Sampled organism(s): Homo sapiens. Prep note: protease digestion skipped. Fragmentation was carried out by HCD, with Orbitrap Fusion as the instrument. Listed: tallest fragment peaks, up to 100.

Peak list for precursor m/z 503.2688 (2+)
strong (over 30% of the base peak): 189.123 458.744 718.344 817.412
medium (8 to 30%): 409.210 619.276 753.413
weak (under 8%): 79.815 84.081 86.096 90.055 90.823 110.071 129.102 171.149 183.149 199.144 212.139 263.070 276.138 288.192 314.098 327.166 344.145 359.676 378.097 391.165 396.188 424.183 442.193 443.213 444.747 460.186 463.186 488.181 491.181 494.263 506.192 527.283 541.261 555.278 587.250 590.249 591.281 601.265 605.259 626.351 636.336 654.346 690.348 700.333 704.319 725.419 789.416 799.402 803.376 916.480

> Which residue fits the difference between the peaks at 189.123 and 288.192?
Peak-to-peak difference 99.069; matches valine (V), residue mass 99.068.

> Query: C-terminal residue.
Alanine, symbol A.

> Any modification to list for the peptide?
Yes, the peptide is modified: oxidation on M2.

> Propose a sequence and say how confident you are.
KM(ox)DDIVVVA
Probability: 0.99

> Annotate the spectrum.
84.08 = immonium K-NH3; 86.10 = immonium L/I; 90.06 = y1; 171.15 = internal-VV-CO; 189.12 = y2; 199.14 = internal-VV; 212.14 = b2-CH4SO; 263.07 = internal-M(ox)D; 276.14 = b2; 288.19 = y3; 327.17 = b3-CH4SO; 344.15 = internal-DDI; 359.68 = b6++; 378.10 = internal-M(ox)DD; 391.17 = b3; 409.21 = b7++; 442.19 = b4-CH4SO; 443.21 = internal-DDIV; 458.74 = b8++; 488.18 = b4-H2O; 491.18 = internal-M(ox)DDI; 494.26 = precursor-H2O++; 506.19 = b4; 555.28 = b5-CH4SO; 591.28 = a5; 601.27 = b5-H2O; 619.28 = b5; 654.35 = b6-CH4SO; 690.35 = a6; 700.33 = b6-H2O; 718.34 = b6; 753.41 = b7-CH4SO; 789.42 = a7; 799.40 = b7-H2O; 817.41 = b7; 916.48 = b8

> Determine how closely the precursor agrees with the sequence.
The calculated value is m/z 503.2679, and the resulting error is +1.8 ppm.

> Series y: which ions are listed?
y1, y2 and y3.

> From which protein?
BLOC-1-related complex subunit 5 (BORCS5, Q969J3), residues 30 to 38.